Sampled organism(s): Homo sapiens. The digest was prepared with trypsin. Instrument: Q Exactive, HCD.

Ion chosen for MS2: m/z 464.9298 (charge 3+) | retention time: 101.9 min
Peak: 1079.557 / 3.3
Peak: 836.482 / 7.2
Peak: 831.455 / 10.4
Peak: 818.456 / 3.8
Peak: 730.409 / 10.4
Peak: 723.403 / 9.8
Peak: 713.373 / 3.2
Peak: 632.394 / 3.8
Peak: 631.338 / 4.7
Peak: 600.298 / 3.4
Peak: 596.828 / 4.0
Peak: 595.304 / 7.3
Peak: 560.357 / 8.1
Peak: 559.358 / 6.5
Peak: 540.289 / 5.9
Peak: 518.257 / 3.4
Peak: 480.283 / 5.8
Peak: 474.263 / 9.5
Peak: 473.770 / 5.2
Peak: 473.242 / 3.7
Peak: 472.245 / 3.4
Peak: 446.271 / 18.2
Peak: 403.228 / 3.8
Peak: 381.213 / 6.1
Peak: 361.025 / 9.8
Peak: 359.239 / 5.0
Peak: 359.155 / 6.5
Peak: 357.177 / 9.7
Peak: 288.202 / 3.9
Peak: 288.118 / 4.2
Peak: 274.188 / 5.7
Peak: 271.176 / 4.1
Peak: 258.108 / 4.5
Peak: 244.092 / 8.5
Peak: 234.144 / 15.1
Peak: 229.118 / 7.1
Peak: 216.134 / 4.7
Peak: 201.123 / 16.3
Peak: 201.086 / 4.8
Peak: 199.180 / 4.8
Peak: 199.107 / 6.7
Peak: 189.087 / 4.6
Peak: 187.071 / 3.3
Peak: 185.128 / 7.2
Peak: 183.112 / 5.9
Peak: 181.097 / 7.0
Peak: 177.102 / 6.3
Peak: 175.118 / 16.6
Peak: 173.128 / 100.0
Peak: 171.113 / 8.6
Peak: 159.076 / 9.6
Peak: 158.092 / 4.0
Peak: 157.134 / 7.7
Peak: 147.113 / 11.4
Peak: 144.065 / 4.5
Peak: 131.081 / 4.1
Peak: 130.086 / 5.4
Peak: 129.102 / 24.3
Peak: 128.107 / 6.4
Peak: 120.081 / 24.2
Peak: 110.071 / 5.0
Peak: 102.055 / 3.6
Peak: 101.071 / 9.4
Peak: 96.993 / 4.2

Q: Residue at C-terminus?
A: K, lysine.

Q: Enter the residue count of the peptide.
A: The peptide has 12 residues.

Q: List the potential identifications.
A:
  SLLDQLKDVFSK | 0.99

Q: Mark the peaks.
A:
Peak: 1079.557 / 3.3 [y9]
Peak: 836.482 / 7.2 [y7]
Peak: 831.455 / 10.4 [unassigned]
Peak: 818.456 / 3.8 [unassigned]
Peak: 730.409 / 10.4 [unassigned]
Peak: 723.403 / 9.8 [y6]
Peak: 713.373 / 3.2 [unassigned]
Peak: 632.394 / 3.8 [unassigned]
Peak: 631.338 / 4.7 [unassigned]
Peak: 600.298 / 3.4 [unassigned]
Peak: 596.828 / 4.0 [y10 2+]
Peak: 595.304 / 7.3 [y5]
Peak: 560.357 / 8.1 [unassigned]
Peak: 559.358 / 6.5 [unassigned]
Peak: 540.289 / 5.9 [y9 2+]
Peak: 518.257 / 3.4 [unassigned]
Peak: 480.283 / 5.8 [y4]
Peak: 474.263 / 9.5 [y8-NH3 2+]
Peak: 473.770 / 5.2 [y8-H2O 2+]
Peak: 473.242 / 3.7 [unassigned]
Peak: 472.245 / 3.4 [unassigned]
Peak: 446.271 / 18.2 [unassigned]
Peak: 403.228 / 3.8 [unassigned]
Peak: 381.213 / 6.1 [y3]
Peak: 361.025 / 9.8 [unassigned]
Peak: 359.239 / 5.0 [unassigned]
Peak: 359.155 / 6.5 [unassigned]
Peak: 357.177 / 9.7 [internal-LDQ]
Peak: 288.202 / 3.9 [unassigned]
Peak: 288.118 / 4.2 [unassigned]
Peak: 274.188 / 5.7 [unassigned]
Peak: 271.176 / 4.1 [unassigned]
Peak: 258.108 / 4.5 [unassigned]
Peak: 244.092 / 8.5 [internal-DQ]
Peak: 234.144 / 15.1 [y2]
Peak: 229.118 / 7.1 [internal-LD]
Peak: 216.134 / 4.7 [y2-H2O]
Peak: 201.123 / 16.3 [b2]
Peak: 201.086 / 4.8 [unassigned]
Peak: 199.180 / 4.8 [unassigned]
Peak: 199.107 / 6.7 [unassigned]
Peak: 189.087 / 4.6 [unassigned]
Peak: 187.071 / 3.3 [unassigned]
Peak: 185.128 / 7.2 [unassigned]
Peak: 183.112 / 5.9 [b2-H2O]
Peak: 181.097 / 7.0 [unassigned]
Peak: 177.102 / 6.3 [unassigned]
Peak: 175.118 / 16.6 [unassigned]
Peak: 173.128 / 100.0 [a2]
Peak: 171.113 / 8.6 [unassigned]
Peak: 159.076 / 9.6 [unassigned]
Peak: 158.092 / 4.0 [unassigned]
Peak: 157.134 / 7.7 [unassigned]
Peak: 147.113 / 11.4 [y1]
Peak: 144.065 / 4.5 [unassigned]
Peak: 131.081 / 4.1 [unassigned]
Peak: 130.086 / 5.4 [y1-NH3]
Peak: 129.102 / 24.3 [y1-H2O]
Peak: 128.107 / 6.4 [unassigned]
Peak: 120.081 / 24.2 [imm(F)]
Peak: 110.071 / 5.0 [unassigned]
Peak: 102.055 / 3.6 [unassigned]
Peak: 101.071 / 9.4 [imm(Q)]
Peak: 96.993 / 4.2 [unassigned]

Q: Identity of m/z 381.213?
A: For m/z 381.213, the assignment is y3: the last 3 residues (FSK), charge 1+.

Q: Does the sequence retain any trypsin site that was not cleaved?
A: 1 found, after K7.